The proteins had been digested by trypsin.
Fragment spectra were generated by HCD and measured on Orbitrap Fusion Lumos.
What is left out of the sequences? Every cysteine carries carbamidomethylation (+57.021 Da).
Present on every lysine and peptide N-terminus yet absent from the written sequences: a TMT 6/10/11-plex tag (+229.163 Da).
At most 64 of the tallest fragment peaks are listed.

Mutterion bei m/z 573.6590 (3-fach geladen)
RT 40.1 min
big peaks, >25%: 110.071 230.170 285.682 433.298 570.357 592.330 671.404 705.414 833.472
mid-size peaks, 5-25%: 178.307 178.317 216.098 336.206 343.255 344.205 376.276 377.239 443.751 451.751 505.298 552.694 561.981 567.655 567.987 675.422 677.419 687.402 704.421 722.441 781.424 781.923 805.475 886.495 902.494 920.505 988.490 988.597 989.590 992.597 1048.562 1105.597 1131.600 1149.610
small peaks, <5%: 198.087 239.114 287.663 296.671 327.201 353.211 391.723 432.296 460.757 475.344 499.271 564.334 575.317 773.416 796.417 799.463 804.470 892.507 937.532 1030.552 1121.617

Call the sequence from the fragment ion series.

Charge 3+ and m/z 573.6590 put the neutral mass of the precursor at 1717.955 Da.

The y ladder begins at 19.018 (water plus a proton) and is read from the C-terminus:
y1 376.276: +357.258 = K(+229.16)
y2 433.298: +57.022 = G
y3 570.357: +137.059 = H
y4 671.404: +101.047 = T
y5 799.463: +128.059 = Q
y6 886.495: +87.032 = S
Last y ion to MH+: 832.47 = an unassigned stretch

The b ions, taken from the N-terminus, build up from a proton (1.007):
b1 377.239: +376.232 = F with the terminal +229.16
b2 505.298: +128.059 = Q
b3 592.330: +87.032 = S
b4 705.414: +113.084 = L/I
b5 833.472: +128.058 = Q
b6 920.505: +87.033 = S
b7 1048.562: +128.057 = Q
b8 1149.610: +101.048 = T
Last b ion to MH+ minus water: 551.34 = an unassigned stretch

Match = FQSLQSQTHGK, mass (calc.) = 1717.952 Da. The mass differences alone cannot distinguish L from I.

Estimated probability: 99%
Interpreted peaks:
433.30	y2
570.36	y3
592.33	b3
705.41	b4
285.68	y3 2+
833.47	b5
671.40	y4
230.17	intact tag
110.07	imm(H)
567.99	precursor-NH3 3+
376.28	y1
920.51	b6
1048.56	b7
886.50	y6
1149.61	b8
505.30	b2
567.66	precursor-H2O 3+
677.42	a4
336.21	y4 2+
902.49	b6-H2O
377.24	b1
216.10	internal-QS
687.40	b4-H2O
443.75	y6 2+
1131.60	b8-H2O
805.48	a5
799.46	y5
564.33	a3
239.11	internal-TH
391.72	y5-NH3 2+
1030.55	b7-H2O
1121.62	a8
198.09	internal-QS-H2O
499.27	y7-NH3 2+
892.51	a6
327.20	y4-H2O 2+